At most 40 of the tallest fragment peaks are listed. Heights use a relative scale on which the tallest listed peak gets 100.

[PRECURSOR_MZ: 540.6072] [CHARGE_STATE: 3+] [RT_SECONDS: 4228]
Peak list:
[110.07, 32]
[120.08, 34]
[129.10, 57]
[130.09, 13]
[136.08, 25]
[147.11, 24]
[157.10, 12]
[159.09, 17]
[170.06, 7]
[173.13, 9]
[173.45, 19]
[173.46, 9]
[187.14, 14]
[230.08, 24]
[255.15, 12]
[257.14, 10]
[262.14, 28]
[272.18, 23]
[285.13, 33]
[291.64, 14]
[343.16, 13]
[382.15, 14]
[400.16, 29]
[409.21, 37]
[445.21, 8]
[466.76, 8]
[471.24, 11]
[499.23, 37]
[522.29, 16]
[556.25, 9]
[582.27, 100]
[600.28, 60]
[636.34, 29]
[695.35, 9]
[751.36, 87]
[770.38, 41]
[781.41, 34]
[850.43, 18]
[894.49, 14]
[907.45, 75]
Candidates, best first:
#1 HFDVTLGVDNLFDK	confident, 99%
Precursor mass error: +0.4 ppm | Explained intensity: 80% | Cleavages seen: 12 of 13 | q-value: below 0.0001 | Source protein: TonB-dependent receptor (SMUL_2852, A0AA86APL6) | Location: 609-622
Annotated peaks:
b_5-H2O: 582.27
y_6: 751.36
y_8: 907.45
b_5: 600.28
y_1-H2O: 129.10
b_7: 770.38
y_3: 409.21
b_4: 499.23
F immonium: 120.08
b_2: 285.13
H immonium: 110.07
b_3: 400.16
y_5: 636.34
y_2: 262.14
y_1: 147.11
internal DN: 230.08
y_7: 850.43
y_4: 522.29
b_5-H2O++: 291.64
b_3-H2O: 382.15
internal DNL: 343.16
y_1-NH3: 130.09
internal GV: 157.10
a_4: 471.24
a_2: 257.14
b_6-H2O: 695.35

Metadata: The study covers Sulfurospirillum multivorans and Sulfurospirillum cavolei NBRC 109482. Sample details: material: cells; extract: crude extract, short SDS gel cleanup. Digestion protease: trypsin. How were the spectra acquired? On Orbitrap Fusion, using HCD.